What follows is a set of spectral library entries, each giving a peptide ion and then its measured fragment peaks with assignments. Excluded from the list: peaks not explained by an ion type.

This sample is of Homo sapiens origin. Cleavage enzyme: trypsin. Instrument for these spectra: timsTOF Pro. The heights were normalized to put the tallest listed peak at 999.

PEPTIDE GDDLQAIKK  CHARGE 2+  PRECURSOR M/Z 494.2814
587.389 999 <y5>
570.364 590 <y5-NH3>
700.473 577 <y6>
815.499 499 <y7>
288.084 334 <b3>
313.188 306 <internal LQA>
428.216 298 <internal DLQA>
459.331 267 <y4>
275.210 210 <y2>
373.170 204 <a4>
987.553 183 <precursor>
388.296 150 <y3>
465.769 98 <y8++>
401.167 89 <b4>
912.527 64 <y8-H2O>
529.223 60 <b5>
357.180 58 <internal DLQ>
600.259 57 <b6>
582.249 49 <b6-H2O>
Estimated probability: 0.99

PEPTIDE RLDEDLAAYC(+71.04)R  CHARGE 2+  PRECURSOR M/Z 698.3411
1395.671 999 <precursor>
629.289 43 <b5>
689.827 38 <precursor-NH3++>
767.393 31 <y6>
385.221 24 <b3>
1047.514 20 <b9>
882.412 14 <y7>
1012.459 11 <y8 iso1>
1011.447 11 <y8>
884.445 11 <b8>
Estimated probability: 0.99

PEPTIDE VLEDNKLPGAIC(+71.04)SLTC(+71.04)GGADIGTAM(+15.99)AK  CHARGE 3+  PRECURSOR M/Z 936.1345
2806.389 999 <precursor>
1994.937 628 <y20>
812.453 463 <b7>
594.293 352 <y6>
1840.870 336 <y18>
1007.483 235 <y11>
2213.092 218 <b21>
822.404 195 <y8>
1506.791 163 <b14-H2O>
2371.145 160 <b23>
699.361 159 <b6>
893.445 159 <y9>
1037.567 150 <b10>
950.454 120 <y10>
1411.746 115 <b13>
641.796 111 <y13++>
1181.534 110 <y12>
Estimated probability: 0.99

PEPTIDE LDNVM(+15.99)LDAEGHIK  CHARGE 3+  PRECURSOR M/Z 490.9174
769.385 999 <y7>
882.475 996 <y8>
654.355 773 <y6>
454.277 536 <y4>
965.506 461 <y9-CH4SO>
583.323 424 <y5>
589.264 422 <b5>
1029.506 340 <y9>
751.376 187 <y7-H2O>
329.148 172 <internal DNV>
343.162 172 <b3>
Estimated probability: 0.99